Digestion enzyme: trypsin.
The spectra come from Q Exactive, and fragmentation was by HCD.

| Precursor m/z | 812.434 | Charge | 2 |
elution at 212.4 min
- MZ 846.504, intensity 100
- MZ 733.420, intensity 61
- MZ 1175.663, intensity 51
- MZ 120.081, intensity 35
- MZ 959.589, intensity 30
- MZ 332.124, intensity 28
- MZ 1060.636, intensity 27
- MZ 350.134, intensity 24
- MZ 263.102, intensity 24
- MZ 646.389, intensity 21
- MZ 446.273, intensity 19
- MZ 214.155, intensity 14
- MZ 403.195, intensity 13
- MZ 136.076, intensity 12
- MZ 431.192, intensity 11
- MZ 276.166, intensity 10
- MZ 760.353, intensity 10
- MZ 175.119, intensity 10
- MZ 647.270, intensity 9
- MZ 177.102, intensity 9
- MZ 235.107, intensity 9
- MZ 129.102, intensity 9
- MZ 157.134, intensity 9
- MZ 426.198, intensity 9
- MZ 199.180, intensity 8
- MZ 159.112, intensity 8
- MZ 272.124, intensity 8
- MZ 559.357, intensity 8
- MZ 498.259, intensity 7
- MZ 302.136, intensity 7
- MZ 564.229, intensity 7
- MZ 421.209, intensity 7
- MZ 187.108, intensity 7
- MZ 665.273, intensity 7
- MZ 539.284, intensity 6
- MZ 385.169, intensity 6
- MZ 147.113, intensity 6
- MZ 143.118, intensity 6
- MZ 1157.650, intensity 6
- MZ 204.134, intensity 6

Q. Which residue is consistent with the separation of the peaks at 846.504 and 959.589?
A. It works out to 113.085, which fits leucine or isoleucine (L/I) (residue mass 113.084).

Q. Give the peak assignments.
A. y1 (175.119); y2 (276.166); y4 (446.273); y5 (559.357); y6 (646.389); y7 (733.420); y8 (846.504); y9 (959.589); y10 (1060.636); y11 (1175.663); b2 (263.102); b3 (350.134); b5 (564.229); b6 (665.273); y11-H2O (1157.650); b3-H2O (332.124); b4-H2O (431.192); b6-H2O (647.270); b7-H2O (760.353); a2 (235.107); int SV-CO (159.112); int SV (187.108); int DSV (302.136); immonium F (120.081)

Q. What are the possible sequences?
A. FDSVDTIISSIGITR
Match confidence: near certain, 99%

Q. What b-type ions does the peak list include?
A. b2, b3, b5 and b6.